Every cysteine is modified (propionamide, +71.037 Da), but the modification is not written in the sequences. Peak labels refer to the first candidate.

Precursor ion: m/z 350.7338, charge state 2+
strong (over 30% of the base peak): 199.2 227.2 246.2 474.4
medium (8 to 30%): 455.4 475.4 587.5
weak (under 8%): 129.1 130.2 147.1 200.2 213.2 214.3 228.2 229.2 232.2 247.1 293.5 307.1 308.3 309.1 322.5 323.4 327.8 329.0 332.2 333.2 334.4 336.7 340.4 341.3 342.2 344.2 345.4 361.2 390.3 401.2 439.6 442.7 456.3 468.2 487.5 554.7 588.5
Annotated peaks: y5+ 474.4 | y6+ 587.5 | b2+ 227.2 | b3+ 340.4 | a2+ 199.2 | y5+ M+1 475.4 | y6+ M+1 588.5
Rank 1: LLIVGSV [uncertain, 40%] / ILLVGSV [uncertain, 40%]

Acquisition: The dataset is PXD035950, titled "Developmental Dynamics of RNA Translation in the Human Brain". The sample was sourced from Homo sapiens. Peptides were generated by digestion with trypsin. Instrument: LTQ Orbitrap Velos, CID. Expect fragment mass errors of up to 0.5 m/z.